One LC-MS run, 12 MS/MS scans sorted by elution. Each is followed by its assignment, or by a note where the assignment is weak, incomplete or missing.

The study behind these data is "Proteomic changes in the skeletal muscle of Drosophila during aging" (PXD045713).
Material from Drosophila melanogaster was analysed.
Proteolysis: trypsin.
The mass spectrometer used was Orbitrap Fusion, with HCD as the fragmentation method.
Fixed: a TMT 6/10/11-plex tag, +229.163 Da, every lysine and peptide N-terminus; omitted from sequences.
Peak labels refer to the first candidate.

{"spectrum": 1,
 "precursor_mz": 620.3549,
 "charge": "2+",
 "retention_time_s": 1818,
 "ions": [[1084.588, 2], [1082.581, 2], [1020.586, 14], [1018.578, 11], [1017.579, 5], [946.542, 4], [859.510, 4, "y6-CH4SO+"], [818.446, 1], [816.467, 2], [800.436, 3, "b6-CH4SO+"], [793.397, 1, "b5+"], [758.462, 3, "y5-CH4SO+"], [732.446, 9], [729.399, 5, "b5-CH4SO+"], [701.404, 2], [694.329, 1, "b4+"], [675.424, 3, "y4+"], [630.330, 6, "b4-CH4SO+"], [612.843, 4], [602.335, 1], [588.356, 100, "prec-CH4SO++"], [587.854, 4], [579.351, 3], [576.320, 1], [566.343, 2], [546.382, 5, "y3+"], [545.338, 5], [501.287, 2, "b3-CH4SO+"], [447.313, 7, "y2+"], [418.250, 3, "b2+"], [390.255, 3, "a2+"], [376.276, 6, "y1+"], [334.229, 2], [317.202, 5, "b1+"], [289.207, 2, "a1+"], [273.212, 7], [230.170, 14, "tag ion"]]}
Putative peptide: STM(ox)EVAK
ID confidence: 90%
Also possible: none
Precursor error: +0.5 ppm; Observed mass: 1238.695 Da; Residues whose order the peaks leave open: none

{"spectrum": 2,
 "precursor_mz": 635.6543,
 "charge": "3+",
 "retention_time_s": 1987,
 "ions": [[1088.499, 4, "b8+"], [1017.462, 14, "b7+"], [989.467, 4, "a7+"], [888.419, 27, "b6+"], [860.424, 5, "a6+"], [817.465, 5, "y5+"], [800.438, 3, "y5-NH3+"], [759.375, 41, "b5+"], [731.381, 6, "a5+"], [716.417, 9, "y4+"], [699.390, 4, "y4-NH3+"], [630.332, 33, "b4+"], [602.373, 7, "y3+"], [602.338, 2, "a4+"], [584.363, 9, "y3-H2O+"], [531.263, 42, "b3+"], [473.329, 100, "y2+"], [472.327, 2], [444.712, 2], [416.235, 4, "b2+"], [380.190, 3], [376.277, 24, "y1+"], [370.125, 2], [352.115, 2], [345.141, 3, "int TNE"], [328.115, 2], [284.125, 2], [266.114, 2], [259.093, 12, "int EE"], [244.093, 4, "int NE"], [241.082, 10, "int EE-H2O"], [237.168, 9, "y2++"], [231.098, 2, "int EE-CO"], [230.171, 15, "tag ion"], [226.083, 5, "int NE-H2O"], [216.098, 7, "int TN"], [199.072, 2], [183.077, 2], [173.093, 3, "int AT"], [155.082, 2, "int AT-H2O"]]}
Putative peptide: GEDVEEEATNEPK
ID confidence: 99%
Also possible: none
Precursor error: -0.3 ppm; Protein: Limpet, isoform K (Lmpt, Q7KUQ6); Observed mass: 1903.941 Da; Residues whose order the peaks leave open: G1-E2

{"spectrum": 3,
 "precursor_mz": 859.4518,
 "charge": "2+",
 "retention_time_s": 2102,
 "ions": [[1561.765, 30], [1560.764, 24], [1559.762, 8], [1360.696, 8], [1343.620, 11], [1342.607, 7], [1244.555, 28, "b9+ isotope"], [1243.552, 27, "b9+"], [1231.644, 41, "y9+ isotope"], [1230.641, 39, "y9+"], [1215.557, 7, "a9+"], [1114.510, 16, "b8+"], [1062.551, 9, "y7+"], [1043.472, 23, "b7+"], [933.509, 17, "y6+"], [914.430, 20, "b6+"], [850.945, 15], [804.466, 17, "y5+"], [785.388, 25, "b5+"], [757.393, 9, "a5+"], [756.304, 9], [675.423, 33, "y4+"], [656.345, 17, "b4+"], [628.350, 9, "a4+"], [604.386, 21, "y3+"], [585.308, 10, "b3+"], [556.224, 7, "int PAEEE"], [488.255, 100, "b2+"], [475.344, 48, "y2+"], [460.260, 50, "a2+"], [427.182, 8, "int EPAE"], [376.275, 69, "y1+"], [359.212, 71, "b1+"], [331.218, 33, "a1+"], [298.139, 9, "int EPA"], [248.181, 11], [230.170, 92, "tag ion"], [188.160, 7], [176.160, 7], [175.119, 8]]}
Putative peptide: EEPAEEEAEVK
ID confidence: 99%
Also possible: none
Precursor error: +3.9 ppm; Observed mass: 1716.889 Da; Residues whose order the peaks leave open: none

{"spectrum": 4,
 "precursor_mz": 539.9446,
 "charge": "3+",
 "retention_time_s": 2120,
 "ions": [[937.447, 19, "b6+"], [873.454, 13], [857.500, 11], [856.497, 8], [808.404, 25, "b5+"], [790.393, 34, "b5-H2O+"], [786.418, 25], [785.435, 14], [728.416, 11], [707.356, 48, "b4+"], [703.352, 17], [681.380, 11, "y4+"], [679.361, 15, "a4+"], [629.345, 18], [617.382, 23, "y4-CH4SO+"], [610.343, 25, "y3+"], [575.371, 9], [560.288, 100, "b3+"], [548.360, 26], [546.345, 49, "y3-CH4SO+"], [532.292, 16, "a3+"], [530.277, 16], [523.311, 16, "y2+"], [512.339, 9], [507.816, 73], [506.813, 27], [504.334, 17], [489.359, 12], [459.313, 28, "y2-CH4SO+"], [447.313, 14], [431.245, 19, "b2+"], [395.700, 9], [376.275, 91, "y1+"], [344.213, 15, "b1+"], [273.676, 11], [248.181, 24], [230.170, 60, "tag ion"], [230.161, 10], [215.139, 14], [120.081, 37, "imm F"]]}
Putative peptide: NSEFTEASM(ox)K
ID confidence: 99%
Also possible: none
Precursor error: -0.1 ppm; Protein: Probable cytochrome P450 12a4, mitochondrial (Cyp12a4, Q9VE00); Observed mass: 1616.812 Da; Residues whose order the peaks leave open: none

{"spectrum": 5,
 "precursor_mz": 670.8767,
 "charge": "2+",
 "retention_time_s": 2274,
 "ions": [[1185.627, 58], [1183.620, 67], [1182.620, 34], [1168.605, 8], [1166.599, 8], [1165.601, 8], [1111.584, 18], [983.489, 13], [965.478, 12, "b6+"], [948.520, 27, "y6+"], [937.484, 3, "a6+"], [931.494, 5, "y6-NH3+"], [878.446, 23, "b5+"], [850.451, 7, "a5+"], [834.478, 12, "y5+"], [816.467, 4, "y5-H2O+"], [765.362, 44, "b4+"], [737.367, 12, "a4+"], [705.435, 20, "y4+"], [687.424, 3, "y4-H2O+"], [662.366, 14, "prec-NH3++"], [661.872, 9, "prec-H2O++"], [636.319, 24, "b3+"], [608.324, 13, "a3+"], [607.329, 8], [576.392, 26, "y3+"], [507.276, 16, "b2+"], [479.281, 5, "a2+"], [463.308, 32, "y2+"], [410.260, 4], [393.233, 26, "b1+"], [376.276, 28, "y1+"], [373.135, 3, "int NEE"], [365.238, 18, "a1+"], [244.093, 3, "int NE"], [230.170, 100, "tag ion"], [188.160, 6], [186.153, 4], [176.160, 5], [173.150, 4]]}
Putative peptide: YNEELSK
ID confidence: 99%
Also possible: none
Precursor error: -0.1 ppm; Protein: Elongation factor 1-gamma (eEF1gamma, Q9NJH0); Observed mass: 1339.739 Da; Residues whose order the peaks leave open: none

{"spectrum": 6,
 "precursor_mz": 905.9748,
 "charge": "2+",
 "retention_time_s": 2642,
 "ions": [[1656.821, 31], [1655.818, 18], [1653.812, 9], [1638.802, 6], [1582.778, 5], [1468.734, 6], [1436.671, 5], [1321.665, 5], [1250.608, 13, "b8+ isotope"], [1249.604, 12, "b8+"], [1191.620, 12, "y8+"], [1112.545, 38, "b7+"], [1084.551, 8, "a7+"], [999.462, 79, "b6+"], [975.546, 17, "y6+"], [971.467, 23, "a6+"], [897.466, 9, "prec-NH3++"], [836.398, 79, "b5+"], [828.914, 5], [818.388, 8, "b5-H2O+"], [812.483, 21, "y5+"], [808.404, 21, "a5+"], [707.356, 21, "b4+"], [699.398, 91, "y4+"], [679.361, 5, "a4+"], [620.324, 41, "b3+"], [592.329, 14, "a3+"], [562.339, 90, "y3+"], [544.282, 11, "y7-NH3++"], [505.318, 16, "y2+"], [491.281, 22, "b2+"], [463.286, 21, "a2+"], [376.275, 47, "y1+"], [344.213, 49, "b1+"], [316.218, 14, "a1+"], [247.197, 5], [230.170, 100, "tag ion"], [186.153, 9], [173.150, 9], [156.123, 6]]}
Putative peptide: NFESEYIHGEK
ID confidence: 99%
Also possible: none
Precursor error: +2.6 ppm; Protein: Protein Obscurin (Obsc, A8DYP0); Observed mass: 1809.935 Da; Residues whose order the peaks leave open: none

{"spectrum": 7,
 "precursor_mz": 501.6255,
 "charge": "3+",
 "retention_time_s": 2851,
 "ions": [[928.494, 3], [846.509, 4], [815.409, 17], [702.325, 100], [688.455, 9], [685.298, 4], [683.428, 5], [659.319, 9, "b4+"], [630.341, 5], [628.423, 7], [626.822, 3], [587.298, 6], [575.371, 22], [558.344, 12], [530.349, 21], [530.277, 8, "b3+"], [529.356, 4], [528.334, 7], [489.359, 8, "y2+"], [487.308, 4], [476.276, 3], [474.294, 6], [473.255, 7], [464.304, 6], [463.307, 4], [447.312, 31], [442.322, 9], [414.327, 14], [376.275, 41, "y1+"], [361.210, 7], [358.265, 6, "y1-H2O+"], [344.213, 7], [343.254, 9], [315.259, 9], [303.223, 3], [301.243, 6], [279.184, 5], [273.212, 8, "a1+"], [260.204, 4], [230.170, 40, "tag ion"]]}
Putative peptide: ANDELNQLK
ID confidence: 70%
Also possible: MTVHVMQAK, probability 5%
Observed mass: 1501.855 Da

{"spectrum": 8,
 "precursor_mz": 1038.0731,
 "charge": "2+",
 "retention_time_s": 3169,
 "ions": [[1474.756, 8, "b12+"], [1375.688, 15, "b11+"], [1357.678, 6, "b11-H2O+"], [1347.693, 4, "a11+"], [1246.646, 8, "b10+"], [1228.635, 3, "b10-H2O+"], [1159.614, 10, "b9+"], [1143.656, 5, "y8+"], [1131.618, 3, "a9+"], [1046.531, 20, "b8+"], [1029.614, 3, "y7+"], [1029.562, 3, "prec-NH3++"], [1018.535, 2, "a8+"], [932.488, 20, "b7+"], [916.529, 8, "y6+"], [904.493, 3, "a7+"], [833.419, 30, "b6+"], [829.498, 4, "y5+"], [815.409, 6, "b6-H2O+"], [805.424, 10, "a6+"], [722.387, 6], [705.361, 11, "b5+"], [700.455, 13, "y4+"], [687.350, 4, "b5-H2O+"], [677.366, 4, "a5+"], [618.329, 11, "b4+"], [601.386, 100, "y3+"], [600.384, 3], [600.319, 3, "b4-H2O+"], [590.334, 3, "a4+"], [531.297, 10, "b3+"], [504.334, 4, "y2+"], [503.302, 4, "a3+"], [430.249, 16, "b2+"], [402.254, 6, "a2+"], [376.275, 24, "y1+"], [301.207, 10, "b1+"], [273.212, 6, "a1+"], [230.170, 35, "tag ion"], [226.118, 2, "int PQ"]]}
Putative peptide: AETSSQVNLSEVPQK
ID confidence: 99%
Also possible: none
Precursor error: +0.2 ppm; Protein: Muscle-specific protein 300 kDa (Msp300, M9MRD1); Observed mass: 2074.132 Da; Residues whose order the peaks leave open: none

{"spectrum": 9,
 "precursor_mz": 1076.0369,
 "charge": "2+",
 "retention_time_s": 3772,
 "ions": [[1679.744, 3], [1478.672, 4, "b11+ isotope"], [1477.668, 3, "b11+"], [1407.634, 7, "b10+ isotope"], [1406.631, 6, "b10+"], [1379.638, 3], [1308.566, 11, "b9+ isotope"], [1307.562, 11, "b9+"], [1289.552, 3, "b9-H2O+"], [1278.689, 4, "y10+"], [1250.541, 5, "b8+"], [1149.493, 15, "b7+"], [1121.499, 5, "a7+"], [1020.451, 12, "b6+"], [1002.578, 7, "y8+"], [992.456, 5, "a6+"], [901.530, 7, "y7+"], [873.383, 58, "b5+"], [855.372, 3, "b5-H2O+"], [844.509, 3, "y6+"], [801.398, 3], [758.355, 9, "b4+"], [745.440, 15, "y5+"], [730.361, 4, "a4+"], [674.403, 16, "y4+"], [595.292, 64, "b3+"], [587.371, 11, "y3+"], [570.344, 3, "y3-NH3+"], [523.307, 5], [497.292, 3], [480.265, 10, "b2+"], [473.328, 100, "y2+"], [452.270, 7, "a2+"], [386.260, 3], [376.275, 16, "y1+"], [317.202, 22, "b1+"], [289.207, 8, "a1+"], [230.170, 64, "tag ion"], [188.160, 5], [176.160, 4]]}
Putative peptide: SYDYDFETGVASNPK
ID confidence: 99%
Also possible: none
Precursor error: +0.9 ppm; Observed mass: 2150.059 Da; Residues whose order the peaks leave open: none

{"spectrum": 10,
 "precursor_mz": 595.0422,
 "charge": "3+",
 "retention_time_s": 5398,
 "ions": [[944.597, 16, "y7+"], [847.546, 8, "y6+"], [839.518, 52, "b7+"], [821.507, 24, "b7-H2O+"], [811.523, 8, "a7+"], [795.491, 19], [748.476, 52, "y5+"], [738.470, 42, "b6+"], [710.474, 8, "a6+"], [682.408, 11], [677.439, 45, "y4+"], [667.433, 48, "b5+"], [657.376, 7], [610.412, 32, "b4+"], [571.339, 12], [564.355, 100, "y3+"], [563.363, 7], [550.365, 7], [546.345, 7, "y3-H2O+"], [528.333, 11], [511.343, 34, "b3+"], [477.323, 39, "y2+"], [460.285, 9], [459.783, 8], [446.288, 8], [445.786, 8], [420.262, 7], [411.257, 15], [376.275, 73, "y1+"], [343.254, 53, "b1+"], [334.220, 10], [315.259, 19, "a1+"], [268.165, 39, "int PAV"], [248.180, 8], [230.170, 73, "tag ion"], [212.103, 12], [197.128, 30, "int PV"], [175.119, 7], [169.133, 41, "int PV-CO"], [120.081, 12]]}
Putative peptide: IPAVGATPVAISTK
ID confidence: 99%
Also possible: none
Precursor error: +1.5 ppm; Observed mass: 1782.105 Da; Residues whose order the peaks leave open: P2-A3

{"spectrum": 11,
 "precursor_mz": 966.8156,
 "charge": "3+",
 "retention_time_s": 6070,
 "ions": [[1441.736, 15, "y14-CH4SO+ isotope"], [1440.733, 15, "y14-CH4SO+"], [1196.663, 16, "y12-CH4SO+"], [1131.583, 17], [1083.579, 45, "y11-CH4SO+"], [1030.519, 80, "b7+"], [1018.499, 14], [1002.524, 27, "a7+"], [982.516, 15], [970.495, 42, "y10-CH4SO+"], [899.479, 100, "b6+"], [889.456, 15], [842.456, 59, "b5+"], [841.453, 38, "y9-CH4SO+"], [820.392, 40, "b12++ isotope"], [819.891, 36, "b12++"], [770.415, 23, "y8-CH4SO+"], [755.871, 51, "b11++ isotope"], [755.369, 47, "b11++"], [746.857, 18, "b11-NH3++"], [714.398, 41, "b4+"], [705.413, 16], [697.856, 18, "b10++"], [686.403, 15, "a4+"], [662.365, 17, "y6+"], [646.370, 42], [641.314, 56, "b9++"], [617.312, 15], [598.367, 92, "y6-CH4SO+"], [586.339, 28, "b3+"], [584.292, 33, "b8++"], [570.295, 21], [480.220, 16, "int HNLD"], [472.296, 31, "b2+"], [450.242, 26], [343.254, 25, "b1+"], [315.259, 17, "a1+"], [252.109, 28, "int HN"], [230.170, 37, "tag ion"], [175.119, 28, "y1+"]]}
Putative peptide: IENQQGMHNLDEIIEAGDGIM(ox)VAR
ID confidence: 99%
Also possible: none
Precursor error: +1.2 ppm; Protein: Pyruvate kinase (Pyk, O62619); Observed mass: 2897.425 Da; Residues whose order the peaks leave open: I13-D18, G19-A23

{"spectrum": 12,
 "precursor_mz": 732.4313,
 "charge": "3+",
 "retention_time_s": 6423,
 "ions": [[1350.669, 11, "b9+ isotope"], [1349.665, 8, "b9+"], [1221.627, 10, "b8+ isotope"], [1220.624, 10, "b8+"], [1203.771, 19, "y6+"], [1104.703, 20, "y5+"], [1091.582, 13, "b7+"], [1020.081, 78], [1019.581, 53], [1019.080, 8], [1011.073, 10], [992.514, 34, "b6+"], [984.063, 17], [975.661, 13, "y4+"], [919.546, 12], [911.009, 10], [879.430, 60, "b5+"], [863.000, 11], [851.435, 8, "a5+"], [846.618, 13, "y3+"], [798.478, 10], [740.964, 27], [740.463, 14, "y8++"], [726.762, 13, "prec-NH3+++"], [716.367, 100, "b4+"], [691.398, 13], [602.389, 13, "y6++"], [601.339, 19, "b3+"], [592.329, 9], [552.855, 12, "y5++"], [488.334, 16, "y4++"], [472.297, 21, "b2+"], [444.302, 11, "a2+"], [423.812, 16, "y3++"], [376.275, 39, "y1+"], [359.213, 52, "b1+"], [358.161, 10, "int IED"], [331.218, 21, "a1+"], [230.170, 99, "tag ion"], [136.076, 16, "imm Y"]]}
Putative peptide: EIEDYIVEEIKK
ID confidence: 99%
Also possible: none
Precursor error: +0.7 ppm; Protein: Apoptosis inhibitor 5 homolog (cass, Q9V431); Observed mass: 2194.272 Da; Residues whose order the peaks leave open: I10-K11